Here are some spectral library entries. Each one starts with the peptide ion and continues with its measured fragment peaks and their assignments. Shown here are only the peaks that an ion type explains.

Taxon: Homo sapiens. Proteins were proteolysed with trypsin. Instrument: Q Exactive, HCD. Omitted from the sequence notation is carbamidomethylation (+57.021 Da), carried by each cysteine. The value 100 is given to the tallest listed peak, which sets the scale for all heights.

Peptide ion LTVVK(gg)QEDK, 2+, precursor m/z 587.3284
(129.103, 25) <y1-H2O>
(130.087, 14) <y1-NH3>
(147.113, 25) <y1>
(171.150, 39) <internal VV-CO>
(173.129, 39) <internal TV-CO>
(183.113, 5) <internal TV-H2O>
(187.145, 89) <a2>
(197.129, 64) <b2-H2O>
(199.144, 11) <internal VV>
(201.124, 23) <internal TV>
(215.139, 73) <b2>
(244.130, 9) <y2-H2O>
(262.140, 28) <y2>
(296.197, 74) <b3-H2O>
(314.207, 10) <b3>
(342.214, 8) <internal VK(gg)>
(371.205, 12) <internal K(gg)Q>
(373.136, 4) <internal QED>
(373.173, 13) <y3-H2O>
(381.194, 6) <y5++>
(391.183, 6) <y3>
(430.728, 20) <y6++>
(441.283, 9) <internal VVK(gg)>
(470.273, 10) <internal VK(gg)Q>
(480.263, 13) <y7++>
(500.249, 15) <internal K(gg)QE>
(501.231, 19) <y4-H2O>
(502.215, 24) <y4-NH3>
(519.243, 39) <y4>
(569.342, 5) <internal VVK(gg)Q>
(578.323, 5) <p-H2O++>
(599.318, 6) <internal VK(gg)QE>
(615.273, 12) <internal K(gg)QED>
(743.369, 5) <y5-H2O>
(761.381, 99) <y5>
(842.436, 5) <y6-H2O>
(860.449, 100) <y6>
(959.518, 74) <y7>
(1060.568, 22) <y8>
Est. probability: 0.99

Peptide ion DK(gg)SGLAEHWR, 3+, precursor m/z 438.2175
(102.056, 25) <Imm-E>
(110.072, 100) <Imm-H>
(158.093, 9) <y1-NH3>
(175.119, 52) <y1>
(240.135, 10) <internal SGL-H2O>
(249.633, 32) <y3++>
(258.145, 31) <internal SGL>
(349.673, 27) <y5++>
(361.199, 38) <y2>
(406.215, 14) <y6++>
(434.725, 23) <y7++>
(469.236, 11) <y8-H2O++>
(478.242, 51) <y8++>
(498.259, 40) <y3>
(627.303, 25) <y4>
(698.339, 46) <y5>
(868.445, 8) <y7>
(955.477, 9) <y8>
Est. probability: 0.99

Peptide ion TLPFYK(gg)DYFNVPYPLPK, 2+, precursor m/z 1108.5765
(120.081, 12) <Imm-F>
(129.103, 17) <y1-H2O>
(130.087, 6) <y1-NH3>
(136.076, 21) <Imm-Y>
(147.113, 13) <y1>
(183.150, 8) <internal LP-CO>
(187.144, 36) <a2>
(197.128, 3) <b2-H2O>
(211.144, 7) <internal LP>
(215.139, 15) <b2>
(217.134, 34) <internal PF-CO>
(226.155, 20) <y2-H2O>
(233.129, 8) <internal PY-CO>
(244.166, 100) <y2>
(245.129, 44) <internal PF>
(261.124, 18) <internal PY>
(312.192, 5) <b3>
(357.250, 4) <y3>
(358.176, 12) <internal PYP>
(406.208, 4) <internal YK(gg)>
(408.193, 14) <internal PFY>
(454.303, 48) <y4>
(471.261, 16) <internal PYPL>
(521.237, 7) <internal YK(gg)D>
(617.367, 5) <y5>
(650.334, 15) <internal PFYK(gg)>
(714.421, 52) <y6>
(765.360, 9) <internal PFYK(gg)D>
(813.489, 8) <y7>
(879.446, 3) <y13++>
(927.530, 9) <y8>
(928.424, 5) <internal PFYK(gg)DY>
(1001.515, 9) <y15++>
(1002.014, 14) <y15++ isotope>
(1074.603, 9) <y9>
(1237.665, 10) <y10>
(1352.691, 14) <y11>
(1594.825, 5) <y12>
Est. probability: 0.99